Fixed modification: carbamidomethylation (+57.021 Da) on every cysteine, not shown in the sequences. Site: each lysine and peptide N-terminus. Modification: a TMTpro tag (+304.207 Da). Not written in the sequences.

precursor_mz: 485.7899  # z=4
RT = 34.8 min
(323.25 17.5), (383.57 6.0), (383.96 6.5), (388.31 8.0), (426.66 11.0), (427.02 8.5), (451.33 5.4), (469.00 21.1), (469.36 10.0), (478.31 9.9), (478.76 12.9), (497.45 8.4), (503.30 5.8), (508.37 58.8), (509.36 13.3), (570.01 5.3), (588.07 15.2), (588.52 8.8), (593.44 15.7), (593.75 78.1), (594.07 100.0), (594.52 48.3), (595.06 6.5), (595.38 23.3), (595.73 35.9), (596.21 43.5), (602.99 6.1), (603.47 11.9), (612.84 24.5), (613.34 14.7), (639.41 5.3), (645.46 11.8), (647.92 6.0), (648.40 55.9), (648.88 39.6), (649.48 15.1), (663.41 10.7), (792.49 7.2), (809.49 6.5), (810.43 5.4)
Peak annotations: y(5)+++ = 383.96, y(1)+ = 451.33, b(8)+++ or y(8)-H2O+++ = 497.45, y(2)+ = 508.37, y(2)+ isotope = 509.36, b(5)++ = 612.84, y(3)+ = 645.46, b(6)++ = 648.40, b(3)+ = 663.41, b(4)+ = 792.49
Best hit: QTEEKAHGK (0.99)
Calculated mass: 1939.1309 Da | Explained intensity: 25% | Bond coverage: 6 of 8 | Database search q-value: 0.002 | Precursor neutral mass: 1939.130 Da

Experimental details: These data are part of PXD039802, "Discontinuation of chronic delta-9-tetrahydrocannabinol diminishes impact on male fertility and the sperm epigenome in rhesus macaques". The sample under study is from Macaca mulatta. Experimental condition: run type: fraction series; material: seminal fluid; mixed conditions: pre-THC, moderate THC, heavy THC and post-discontinuation samples plus pooled reference. Cleavage enzyme: trypsin. What were the spectra measured on? Orbitrap Fusion. Fragments were measured at unit resolution, so match them within 0.5 m/z.